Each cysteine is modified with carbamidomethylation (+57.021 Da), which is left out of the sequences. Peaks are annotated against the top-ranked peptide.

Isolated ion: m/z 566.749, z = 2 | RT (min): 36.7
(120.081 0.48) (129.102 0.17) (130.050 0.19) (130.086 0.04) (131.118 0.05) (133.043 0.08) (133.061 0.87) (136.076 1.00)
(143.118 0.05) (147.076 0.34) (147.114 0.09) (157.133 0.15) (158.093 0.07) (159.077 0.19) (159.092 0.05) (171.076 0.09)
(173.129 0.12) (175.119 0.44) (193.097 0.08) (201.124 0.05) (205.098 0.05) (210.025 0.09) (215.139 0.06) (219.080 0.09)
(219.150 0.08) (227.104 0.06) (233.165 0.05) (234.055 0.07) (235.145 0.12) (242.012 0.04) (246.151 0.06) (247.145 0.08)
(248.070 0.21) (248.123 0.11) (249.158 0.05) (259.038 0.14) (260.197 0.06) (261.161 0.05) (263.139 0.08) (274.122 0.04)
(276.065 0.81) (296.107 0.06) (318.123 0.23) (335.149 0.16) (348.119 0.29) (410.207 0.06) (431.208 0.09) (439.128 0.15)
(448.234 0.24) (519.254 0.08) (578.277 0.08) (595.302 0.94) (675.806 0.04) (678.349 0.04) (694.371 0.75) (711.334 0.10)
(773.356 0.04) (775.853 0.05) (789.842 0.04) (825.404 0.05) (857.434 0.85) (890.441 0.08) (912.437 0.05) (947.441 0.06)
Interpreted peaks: 175.119 [y1 +R]; 335.149 [y2 +C]; 448.234 [y3 +L]; 595.302 [y4 +F]; 694.371 [y5 +V]; 857.434 [y6 +Y]; 276.065 [b2 +DC]; 439.128 [b3 +Y]; 158.093 [y1-NH3]; 318.123 [y2-NH3]; 431.208 [y3-NH3]; 578.277 [y4-NH3]; 248.070 [a2]; 219.150 [VF-CO internal]; 233.165 [FL-CO internal]; 235.145 [YV-CO internal]; 247.145 [VF internal]; 261.161 [FL internal]; 263.139 [YV internal]; 274.122 [LC internal]; 410.207 [YVF internal]; 120.081 [imm(F)]; 133.043 [imm(C(cam))]; 136.076 [imm(Y)]
Interpretation: DCYVFLCR (confident)
Modifications: only the fixed ones; Chemical formula: C49H73N13O14S2; Calculated monoisotopic mass: 1131.4841 Da; Cleavages seen: 6 of 7; Protein: Protein flightless-1 homolog (FLII, Q13045); Residues: 932-939; Taxon: Homo sapiens; Observed mass: 1131.483 Da; Residues whose order the peaks leave open: D1-C2

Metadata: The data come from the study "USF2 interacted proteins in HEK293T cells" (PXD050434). The sample was sourced from Homo sapiens. Recorded for this sample: strain: HEK293T; material: cells; genotype: overexpression of GFP-USF2; treatment: GFP-Trap pull-down (bait GFP-USF2); extract: GFP-Trap eluate. The digest was prepared with trypsin. The instrument in this experiment was Orbitrap Exploris 240; ions were fragmented by HCD.